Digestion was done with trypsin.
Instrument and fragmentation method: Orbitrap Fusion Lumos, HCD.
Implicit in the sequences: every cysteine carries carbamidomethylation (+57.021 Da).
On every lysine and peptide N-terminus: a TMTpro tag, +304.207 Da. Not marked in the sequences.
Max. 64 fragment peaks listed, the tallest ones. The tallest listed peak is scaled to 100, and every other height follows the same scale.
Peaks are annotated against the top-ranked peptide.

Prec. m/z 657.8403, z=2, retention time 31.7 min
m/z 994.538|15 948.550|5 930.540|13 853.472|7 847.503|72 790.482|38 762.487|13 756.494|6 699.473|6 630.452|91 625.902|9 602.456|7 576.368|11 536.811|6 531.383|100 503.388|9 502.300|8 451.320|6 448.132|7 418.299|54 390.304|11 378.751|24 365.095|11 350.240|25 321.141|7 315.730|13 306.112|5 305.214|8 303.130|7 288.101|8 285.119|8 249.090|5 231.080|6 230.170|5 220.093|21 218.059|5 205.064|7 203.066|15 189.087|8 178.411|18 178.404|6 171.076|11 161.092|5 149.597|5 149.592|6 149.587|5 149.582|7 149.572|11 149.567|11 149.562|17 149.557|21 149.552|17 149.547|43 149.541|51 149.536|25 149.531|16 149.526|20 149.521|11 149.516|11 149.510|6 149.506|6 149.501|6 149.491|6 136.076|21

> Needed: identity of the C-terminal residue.
N = asparagine.

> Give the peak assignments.
531.38 b2 | 630.45 b3 | 847.50 b5 | 418.30 b1 | 790.48 b4 | 220.09 y2 | 994.54 b6 | 203.07 y2-17 | 930.54 b6-64 | 762.49 a4 | 365.10 internal CGM(+15.99) | 390.30 a1 | 171.08 internal TS-18 | 503.39 a2 | 189.09 internal TS | 288.10 internal GM(+15.99)T-18 | 305.21 tag ion | 205.06 internal GM(+15.99) | 602.46 a3 | 321.14 y3 | 303.13 y3-18 | 231.08 internal M(+15.99)T-18 | 306.11 internal GM(+15.99)T | 249.09 internal M(+15.99)T | 218.06 internal CG | 161.09 internal TS-28

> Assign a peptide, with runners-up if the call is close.
LIVCGM(+15.99)TSN (prob. 0.99)

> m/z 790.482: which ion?
The identity of the m/z 790.482 peak is b4: the first 4 residues (LIVC), charge 1+.

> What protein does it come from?
RNA-binding protein RO60 (RO60, P10155), residues 496 to 504.